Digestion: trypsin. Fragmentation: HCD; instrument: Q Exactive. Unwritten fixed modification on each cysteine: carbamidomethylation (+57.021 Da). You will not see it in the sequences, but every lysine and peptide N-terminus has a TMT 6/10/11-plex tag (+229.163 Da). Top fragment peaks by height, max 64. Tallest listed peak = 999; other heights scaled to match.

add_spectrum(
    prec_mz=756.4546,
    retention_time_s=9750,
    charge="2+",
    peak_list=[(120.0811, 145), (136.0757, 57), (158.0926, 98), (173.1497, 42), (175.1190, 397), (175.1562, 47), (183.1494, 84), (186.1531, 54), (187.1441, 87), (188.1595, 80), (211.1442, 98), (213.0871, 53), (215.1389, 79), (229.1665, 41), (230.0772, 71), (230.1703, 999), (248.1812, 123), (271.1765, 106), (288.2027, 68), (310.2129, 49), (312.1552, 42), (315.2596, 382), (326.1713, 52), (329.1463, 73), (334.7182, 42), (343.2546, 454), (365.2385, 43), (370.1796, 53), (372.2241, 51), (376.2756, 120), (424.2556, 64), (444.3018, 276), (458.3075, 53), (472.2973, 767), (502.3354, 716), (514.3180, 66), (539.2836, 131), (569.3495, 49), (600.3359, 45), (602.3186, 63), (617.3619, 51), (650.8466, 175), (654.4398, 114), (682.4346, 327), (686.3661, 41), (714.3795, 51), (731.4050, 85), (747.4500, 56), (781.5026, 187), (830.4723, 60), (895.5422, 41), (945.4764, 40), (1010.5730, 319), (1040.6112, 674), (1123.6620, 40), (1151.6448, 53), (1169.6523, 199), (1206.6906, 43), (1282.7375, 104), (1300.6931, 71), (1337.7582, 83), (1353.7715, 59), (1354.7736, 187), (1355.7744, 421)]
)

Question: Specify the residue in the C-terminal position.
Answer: Arginine, i.e. R.

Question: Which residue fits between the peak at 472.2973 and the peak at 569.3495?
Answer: The observed gap, 97.0522, agrees with the residue mass of proline (P), 97.0528.

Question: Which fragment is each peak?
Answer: 230.1703 whole tag | 472.2973 b(2) | 502.3354 y(4) | 1040.6112 y(9) | 343.2546 b(1) | 175.1190 y(1) | 315.2596 a(1) | 682.4346 b(4) | 1010.5730 b(7) | 444.3018 a(2) | 1169.6523 y(10) | 781.5026 b(5) | 539.2836 int. PLVND | 654.4398 a(4) | 271.1765 y(2)-NH3 | 211.1442 int. PL | 158.0926 y(1)-NH3 | 187.1441 int. LT-CO | 731.4050 y(6) | 183.1494 int. PL-CO | 215.1389 int. LT | 329.1463 int. VND | 230.0772 int. ND | 288.2027 y(2) | 424.2556 int. PLVN | 830.4723 y(7) | 747.4500 prec-H2O(2+) | 1151.6448 y(10)-H2O | 372.2241 y(3)-NH3 | 617.3619 y(5) | 714.3795 y(6)-NH3 | 569.3495 b(3) | 310.2129 int. PLV | 600.3359 y(5)-NH3 | 1206.6906 b(9)-H2O | 895.5422 b(6) | 1123.6620 b(8)

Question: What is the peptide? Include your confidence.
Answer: LEPLVNDLTLR
Probability correct: 99%

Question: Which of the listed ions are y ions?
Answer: y1, y2, y4, y5, y6, y7, y9 and y10.

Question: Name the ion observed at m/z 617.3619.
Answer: That's y(5) at m/z 617.3619, in other words the last 5 residues (DLTLR), charge 1+.